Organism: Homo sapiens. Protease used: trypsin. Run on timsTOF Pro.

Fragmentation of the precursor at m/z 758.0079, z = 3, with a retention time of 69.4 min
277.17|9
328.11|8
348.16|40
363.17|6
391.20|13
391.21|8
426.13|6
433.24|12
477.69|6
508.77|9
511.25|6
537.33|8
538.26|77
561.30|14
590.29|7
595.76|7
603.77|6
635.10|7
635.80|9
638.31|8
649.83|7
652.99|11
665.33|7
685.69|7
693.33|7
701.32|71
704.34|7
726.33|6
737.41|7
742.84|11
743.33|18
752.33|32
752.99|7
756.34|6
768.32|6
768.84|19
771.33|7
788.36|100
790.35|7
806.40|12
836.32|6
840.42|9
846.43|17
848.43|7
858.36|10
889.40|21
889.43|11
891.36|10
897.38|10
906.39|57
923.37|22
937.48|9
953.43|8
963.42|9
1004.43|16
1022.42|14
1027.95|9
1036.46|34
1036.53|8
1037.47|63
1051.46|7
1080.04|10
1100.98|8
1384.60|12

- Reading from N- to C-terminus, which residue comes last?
  That is arginine (R).

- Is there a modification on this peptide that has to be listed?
  Modifications to report: none.

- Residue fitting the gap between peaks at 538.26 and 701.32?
  The residue matching the gap of 163.06 is tyrosine (Y), residue mass 163.06.

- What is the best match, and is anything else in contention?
  AEFIPHLESEDDTSYFDTR (prob. 0.99)

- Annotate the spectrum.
  y6 = 788.36 | y4 = 538.26 | y5 = 701.32 | y15(2+) = 906.39 | b3 = 348.16 | y17(2+) = 1036.46 | prec-NH3(3+) = 752.33 | y7 = 889.40 | y8 = 1004.43 | y3 = 391.20 | b13(2+) = 742.84 | y15-H2O(2+) = 897.38 | y17-NH3(2+) = 1027.95 | b8 = 937.48 | y18(2+) = 1100.98 | y6-NH3 = 771.33